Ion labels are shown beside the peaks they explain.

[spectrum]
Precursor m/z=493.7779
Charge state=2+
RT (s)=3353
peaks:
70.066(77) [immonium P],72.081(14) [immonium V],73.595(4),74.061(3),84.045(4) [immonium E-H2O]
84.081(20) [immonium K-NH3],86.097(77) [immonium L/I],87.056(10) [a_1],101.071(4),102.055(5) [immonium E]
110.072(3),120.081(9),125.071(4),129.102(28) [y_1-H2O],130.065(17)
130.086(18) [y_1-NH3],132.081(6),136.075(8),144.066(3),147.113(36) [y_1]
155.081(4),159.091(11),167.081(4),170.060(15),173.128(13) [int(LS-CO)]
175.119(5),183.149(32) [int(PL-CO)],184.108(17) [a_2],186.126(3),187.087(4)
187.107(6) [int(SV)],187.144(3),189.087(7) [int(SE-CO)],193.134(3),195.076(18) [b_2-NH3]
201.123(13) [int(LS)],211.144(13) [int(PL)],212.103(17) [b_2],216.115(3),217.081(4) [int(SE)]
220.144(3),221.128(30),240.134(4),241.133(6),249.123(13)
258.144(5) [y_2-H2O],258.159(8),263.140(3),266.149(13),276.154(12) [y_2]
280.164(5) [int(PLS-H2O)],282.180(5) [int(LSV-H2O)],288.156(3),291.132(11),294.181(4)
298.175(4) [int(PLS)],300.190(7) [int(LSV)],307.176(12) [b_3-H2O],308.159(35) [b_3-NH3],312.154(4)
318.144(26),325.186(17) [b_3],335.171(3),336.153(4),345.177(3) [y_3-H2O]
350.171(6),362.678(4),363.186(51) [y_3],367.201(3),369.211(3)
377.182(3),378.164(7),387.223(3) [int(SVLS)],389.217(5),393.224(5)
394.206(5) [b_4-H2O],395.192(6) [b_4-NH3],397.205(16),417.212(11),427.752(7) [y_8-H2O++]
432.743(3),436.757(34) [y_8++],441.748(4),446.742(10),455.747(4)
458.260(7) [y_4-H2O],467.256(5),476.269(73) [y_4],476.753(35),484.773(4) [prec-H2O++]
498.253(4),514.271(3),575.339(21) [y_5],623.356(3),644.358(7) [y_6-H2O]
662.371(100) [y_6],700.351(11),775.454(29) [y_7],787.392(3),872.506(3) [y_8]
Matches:
  NPLSVLSEK, confident
Modified residues: none | Formula: C43H75N11O15 | Calculated mass: 985.5444 Da | Matched intensity: 69% | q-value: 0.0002 | Source protein: Outer membrane protein (PBR_0332, D8DXY3) | Position in protein: 442-450 | Species: Segatella baroniae | Neutral mass: 985.541 Da | Order taken from the database: none

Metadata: Origin (species): Segatella baroniae B14. Sample details: strain: B14; material: cells; medium: M2-B. Digested with trypsin. Recorded with HCD fragmentation (instrument: Q Exactive HF).